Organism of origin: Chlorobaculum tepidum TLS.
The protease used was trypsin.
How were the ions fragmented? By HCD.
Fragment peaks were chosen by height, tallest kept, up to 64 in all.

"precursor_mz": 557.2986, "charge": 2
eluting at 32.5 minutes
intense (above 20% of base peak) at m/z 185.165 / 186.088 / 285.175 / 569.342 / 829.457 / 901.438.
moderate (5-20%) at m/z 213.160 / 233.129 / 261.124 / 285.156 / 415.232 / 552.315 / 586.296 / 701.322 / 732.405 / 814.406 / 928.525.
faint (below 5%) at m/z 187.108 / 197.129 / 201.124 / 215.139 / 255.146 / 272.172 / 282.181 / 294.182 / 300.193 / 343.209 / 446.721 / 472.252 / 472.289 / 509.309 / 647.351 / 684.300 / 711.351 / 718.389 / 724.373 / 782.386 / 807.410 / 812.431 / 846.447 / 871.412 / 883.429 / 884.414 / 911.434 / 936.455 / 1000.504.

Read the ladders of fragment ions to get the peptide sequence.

The neutral mass of the precursor (m/z 557.2986, 2+) is 1112.583 Da.

Here is the y series, read from the C-terminus and starting from water plus a proton (19.018):
y2 272.172: +253.154 = a gap that fits P + R (order open)
y3 343.209: +71.037 = A
y4 472.252: +129.043 = E
y5 586.296: +114.044 = N
y6 701.322: +115.026 = D
y7 814.406: +113.084 = L/I
y8 901.438: +87.032 = S
y9 1000.504: +99.066 = V
Last y ion to MH+: 113.09 = L/I

b series, N-terminal residue first, counted from a proton (1.007):
b2 213.160: +212.153 = a gap that fits L/I + V (order open)
b3 300.193: +87.033 = S

Together the steps give LVSLDNEA<253.154>, with each open stretch written as its mass. Read L as L or I.

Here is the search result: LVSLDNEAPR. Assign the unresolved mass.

253.154: PR, 253.154 by calculation
Whole peptide: calculated 1112.583 Da, measured 1112.583.

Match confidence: secure, 99%
Annotated peaks:
y(8): 901.438
a(2): 185.165
y(6): 701.322
y(5): 586.296
b(2): 213.160
y(7): 814.406
y(3): 343.209
y(9): 1000.504
y(2): 272.172
y(2)-17: 255.146
b(3): 300.193
b(3)-18: 282.181
y(4): 472.252
y(6)-17: 684.300
y(8)-17: 884.414
y(8)-18: 883.429
Likely also present: GQVPYPPVTR (2+), giving b(2) 186.088, b(3) 285.156, y(4) 472.289, y(5) 569.342, y(6) 732.405, y(7) 829.457, y(8) 928.525